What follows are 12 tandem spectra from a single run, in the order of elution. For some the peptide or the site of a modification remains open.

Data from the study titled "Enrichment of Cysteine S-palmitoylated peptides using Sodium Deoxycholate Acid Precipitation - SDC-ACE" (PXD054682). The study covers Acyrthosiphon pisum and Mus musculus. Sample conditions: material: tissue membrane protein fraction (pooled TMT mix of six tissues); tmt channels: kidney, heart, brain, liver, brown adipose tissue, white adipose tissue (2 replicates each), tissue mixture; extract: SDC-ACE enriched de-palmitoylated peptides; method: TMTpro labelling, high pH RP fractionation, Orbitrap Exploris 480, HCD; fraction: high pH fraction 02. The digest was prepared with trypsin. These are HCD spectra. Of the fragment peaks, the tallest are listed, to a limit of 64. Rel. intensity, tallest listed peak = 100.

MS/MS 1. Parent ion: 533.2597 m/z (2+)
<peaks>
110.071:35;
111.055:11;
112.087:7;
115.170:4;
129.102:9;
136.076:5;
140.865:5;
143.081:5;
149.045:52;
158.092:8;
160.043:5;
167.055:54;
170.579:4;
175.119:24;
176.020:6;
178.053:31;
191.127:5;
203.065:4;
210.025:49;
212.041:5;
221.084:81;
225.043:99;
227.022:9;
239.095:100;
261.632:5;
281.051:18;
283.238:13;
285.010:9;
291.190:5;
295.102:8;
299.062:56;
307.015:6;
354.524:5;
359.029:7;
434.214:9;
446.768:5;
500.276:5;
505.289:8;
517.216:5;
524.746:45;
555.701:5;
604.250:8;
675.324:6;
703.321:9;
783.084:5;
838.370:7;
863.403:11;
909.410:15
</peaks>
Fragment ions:
175.119	y1
838.370	y7
909.410	y8
517.216	b4
604.250	b5
703.321	b6
158.092	y1-NH3
675.324	a6
524.746	p-NH3++
112.087	imm. R-NH3
Proposed peptides:
* RAC[Carbamidomethyl]ESVSTR 90%
Calculated mass: 1064.5033 Da
Error: +1.5 ppm
Matched intensity: 15%
Organism: Mus musculus

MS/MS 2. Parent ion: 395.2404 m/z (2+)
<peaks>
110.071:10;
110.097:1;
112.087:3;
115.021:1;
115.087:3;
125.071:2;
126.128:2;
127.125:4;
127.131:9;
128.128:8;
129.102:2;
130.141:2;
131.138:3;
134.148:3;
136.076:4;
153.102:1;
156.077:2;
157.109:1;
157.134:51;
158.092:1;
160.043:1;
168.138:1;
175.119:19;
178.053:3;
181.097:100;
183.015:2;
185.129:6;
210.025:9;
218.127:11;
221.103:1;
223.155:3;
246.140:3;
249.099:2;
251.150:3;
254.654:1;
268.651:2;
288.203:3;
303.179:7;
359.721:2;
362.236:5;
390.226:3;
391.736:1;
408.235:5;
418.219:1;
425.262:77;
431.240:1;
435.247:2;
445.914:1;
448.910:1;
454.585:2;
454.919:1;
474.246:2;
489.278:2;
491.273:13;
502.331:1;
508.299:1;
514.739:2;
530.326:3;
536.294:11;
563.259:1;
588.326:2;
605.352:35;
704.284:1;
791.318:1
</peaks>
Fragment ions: nothing assigned
Proposed peptides: no confident match

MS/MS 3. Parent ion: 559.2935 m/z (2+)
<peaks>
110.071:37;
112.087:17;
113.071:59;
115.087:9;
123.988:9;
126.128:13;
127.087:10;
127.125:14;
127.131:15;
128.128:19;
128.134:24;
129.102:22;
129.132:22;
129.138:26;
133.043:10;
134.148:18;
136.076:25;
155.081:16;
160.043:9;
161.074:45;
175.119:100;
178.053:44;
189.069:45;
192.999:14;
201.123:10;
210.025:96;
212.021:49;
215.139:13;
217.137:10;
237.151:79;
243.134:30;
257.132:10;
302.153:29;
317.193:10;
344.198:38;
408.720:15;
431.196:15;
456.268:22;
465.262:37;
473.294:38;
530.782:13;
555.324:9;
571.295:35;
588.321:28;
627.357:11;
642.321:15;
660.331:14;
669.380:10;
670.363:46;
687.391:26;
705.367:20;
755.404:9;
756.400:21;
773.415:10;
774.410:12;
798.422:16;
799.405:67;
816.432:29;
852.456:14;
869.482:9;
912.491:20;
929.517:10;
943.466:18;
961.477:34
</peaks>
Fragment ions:
175.119	y1
473.294	y4
588.321	y5
687.391	y6
344.198	y6++
816.432	y7
408.720	y7++
929.517	y8
465.262	y8++
530.782	y9++
189.069	b2
302.153	b3
431.196	b4
943.466	b9
456.268	y4-NH3
571.295	y5-NH3
669.380	y6-H2O
670.363	y6-NH3
798.422	y7-H2O
799.405	y7-NH3
912.491	y8-NH3
161.074	a2
215.139	int IE-CO
243.134	int IE
112.087	imm. R-NH3
Proposed peptides:
* GMIEVDAARR 99%
Calculated mass: 1116.5710 Da
Error: +1.3 ppm
Matched intensity: 47%
Organism: Mus musculus

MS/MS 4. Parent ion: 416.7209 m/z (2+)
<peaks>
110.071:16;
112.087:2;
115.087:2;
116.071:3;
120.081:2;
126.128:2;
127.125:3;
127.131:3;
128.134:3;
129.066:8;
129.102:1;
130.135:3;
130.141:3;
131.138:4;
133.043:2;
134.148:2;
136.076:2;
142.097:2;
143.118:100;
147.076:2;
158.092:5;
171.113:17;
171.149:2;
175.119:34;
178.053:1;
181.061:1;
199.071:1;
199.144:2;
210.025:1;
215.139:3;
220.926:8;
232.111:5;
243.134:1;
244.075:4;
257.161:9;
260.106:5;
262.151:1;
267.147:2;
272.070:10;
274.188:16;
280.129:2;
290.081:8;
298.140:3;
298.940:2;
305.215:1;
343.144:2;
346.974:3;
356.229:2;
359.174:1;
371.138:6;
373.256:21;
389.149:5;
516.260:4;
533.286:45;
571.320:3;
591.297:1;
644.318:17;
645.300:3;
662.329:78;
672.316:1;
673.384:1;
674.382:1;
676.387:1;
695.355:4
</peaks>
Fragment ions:
175.119	y1
274.188	y2
373.256	y3
533.286	y4
267.147	y4++
662.329	y5
171.113	b2
158.092	y1-NH3
257.161	y2-NH3
356.229	y3-NH3
516.260	y4-NH3
644.318	y5-H2O
645.300	y5-NH3
143.118	a2
171.149	int VV-CO
199.144	int VV
215.139	int LE-CO
232.111	int C[Carbamidomethyl]V-CO
243.134	int LE
260.106	int C[Carbamidomethyl]V
272.070	int EC[Carbamidomethyl]-H2O
290.081	int EC[Carbamidomethyl]
359.174	int C[Carbamidomethyl]VV
371.138	int EC[Carbamidomethyl]V-H2O
389.149	int EC[Carbamidomethyl]V
112.087	imm. R-NH3
133.043	imm. C(cam)
Proposed peptides:
* GLEC[Carbamidomethyl]VVR 85%
Calculated mass: 831.4273 Da
Error: -0.0 ppm
Matched intensity: 79%
Organism: Mus musculus

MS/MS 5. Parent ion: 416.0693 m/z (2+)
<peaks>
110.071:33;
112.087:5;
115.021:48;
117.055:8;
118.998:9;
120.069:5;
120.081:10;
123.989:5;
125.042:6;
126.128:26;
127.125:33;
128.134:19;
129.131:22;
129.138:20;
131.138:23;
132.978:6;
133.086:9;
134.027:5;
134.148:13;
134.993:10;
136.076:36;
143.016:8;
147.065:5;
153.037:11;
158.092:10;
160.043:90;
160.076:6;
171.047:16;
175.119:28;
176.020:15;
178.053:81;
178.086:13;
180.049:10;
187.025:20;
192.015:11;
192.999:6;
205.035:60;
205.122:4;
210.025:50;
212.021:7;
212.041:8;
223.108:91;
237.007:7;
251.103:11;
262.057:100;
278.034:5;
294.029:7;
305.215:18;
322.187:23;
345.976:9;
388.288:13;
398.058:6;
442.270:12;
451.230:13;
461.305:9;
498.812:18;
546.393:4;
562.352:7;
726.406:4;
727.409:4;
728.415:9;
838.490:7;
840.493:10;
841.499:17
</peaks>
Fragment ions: nothing assigned
Proposed peptides: unidentified

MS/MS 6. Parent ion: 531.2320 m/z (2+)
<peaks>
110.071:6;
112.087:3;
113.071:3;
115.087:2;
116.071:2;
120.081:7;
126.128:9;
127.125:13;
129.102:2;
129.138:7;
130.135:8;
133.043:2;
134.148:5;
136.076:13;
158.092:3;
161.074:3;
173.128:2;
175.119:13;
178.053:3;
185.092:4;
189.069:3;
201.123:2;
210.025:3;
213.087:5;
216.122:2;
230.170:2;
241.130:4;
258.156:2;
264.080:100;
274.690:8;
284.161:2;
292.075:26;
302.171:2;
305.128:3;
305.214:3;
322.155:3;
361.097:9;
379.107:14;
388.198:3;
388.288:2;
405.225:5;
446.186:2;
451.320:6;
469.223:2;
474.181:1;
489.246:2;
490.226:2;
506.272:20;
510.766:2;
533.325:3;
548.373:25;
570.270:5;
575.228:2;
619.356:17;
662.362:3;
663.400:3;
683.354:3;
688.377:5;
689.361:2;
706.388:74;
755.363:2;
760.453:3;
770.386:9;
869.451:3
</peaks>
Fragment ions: nothing assigned
Proposed peptides: not identified

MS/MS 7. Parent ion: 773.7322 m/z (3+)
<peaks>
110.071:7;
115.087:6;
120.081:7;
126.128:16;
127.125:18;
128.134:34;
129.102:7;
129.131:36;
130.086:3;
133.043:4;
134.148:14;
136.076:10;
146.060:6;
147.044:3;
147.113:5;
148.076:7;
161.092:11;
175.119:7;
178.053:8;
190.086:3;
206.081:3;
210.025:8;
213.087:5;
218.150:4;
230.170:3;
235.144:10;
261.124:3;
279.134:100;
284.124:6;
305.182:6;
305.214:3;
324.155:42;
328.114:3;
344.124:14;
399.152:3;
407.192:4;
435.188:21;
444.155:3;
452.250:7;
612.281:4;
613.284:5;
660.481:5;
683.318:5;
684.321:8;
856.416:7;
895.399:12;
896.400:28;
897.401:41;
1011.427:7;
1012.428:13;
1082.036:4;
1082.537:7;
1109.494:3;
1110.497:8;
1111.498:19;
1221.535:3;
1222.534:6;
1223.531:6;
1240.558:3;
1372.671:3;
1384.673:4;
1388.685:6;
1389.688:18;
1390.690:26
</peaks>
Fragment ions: nothing assigned
Proposed peptides: not identified

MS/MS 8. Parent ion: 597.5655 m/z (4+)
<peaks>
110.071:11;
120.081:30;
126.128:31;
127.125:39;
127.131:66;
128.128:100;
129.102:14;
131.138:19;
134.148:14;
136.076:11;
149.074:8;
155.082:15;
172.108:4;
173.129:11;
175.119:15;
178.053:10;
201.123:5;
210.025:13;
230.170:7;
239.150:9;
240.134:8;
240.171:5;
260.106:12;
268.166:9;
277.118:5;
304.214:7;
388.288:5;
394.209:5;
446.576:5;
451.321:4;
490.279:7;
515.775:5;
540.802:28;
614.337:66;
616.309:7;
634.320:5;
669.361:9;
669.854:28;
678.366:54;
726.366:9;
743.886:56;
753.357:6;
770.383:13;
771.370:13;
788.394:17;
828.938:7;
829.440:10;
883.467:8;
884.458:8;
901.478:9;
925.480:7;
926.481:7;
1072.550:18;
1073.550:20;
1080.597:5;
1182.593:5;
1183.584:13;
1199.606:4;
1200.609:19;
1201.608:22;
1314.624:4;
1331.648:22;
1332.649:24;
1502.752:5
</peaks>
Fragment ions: nothing assigned
Proposed peptides: none found

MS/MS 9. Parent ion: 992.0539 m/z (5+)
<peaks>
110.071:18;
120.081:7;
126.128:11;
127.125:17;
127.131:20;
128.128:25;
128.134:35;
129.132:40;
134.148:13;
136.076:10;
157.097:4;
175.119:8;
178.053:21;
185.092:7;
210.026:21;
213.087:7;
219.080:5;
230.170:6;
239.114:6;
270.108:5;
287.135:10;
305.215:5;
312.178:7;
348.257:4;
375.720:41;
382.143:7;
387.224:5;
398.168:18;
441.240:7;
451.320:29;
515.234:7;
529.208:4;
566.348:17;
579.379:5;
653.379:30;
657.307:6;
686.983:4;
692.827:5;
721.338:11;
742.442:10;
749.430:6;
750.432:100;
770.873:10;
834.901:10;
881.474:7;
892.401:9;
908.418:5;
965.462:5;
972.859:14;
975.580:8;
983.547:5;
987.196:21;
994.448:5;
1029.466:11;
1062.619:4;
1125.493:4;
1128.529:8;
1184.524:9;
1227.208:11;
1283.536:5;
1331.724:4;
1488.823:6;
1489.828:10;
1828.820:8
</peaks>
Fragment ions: nothing assigned
Proposed peptides: no reliable match

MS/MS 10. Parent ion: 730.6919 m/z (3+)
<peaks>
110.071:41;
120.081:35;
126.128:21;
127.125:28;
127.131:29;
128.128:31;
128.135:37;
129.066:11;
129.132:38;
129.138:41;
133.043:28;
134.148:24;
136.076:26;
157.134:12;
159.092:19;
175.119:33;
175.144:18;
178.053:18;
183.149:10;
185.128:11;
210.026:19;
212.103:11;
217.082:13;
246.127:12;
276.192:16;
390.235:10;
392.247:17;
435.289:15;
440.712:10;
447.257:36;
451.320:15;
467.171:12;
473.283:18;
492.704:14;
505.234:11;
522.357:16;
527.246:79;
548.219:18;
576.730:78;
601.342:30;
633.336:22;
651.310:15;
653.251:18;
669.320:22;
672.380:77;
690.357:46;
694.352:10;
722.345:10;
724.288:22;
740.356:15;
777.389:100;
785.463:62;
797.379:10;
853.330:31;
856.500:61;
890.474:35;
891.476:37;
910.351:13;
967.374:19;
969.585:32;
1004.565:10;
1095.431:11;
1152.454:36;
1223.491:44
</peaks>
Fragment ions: nothing assigned
Proposed peptides: none found

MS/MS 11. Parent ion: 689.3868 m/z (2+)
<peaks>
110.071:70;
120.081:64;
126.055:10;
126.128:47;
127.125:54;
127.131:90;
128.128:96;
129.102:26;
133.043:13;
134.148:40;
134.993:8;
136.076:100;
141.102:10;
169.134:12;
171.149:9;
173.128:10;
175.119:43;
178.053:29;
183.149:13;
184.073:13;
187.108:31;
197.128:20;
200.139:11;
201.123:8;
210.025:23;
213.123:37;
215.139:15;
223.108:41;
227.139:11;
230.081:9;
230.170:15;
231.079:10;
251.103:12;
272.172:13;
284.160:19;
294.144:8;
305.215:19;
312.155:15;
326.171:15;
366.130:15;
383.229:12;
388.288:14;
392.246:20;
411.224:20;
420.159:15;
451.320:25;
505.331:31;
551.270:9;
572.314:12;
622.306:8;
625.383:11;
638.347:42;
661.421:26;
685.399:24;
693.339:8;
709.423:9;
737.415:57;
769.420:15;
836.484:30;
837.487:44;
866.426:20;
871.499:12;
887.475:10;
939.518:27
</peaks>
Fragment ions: nothing assigned
Proposed peptides: no peptide assigned

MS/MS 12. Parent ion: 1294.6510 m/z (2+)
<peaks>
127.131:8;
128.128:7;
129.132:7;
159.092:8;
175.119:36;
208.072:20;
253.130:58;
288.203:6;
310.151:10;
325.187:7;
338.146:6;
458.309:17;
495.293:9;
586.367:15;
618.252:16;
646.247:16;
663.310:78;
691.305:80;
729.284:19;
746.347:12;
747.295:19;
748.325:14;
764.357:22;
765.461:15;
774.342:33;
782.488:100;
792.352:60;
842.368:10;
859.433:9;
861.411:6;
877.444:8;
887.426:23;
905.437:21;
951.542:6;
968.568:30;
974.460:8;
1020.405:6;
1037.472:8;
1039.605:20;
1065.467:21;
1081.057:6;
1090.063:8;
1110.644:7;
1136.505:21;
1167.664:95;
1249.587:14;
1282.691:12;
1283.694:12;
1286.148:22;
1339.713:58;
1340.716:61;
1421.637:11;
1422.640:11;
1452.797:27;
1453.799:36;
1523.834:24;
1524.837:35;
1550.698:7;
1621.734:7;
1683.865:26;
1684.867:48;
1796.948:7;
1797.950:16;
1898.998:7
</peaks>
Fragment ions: nothing assigned
Proposed peptides: not identified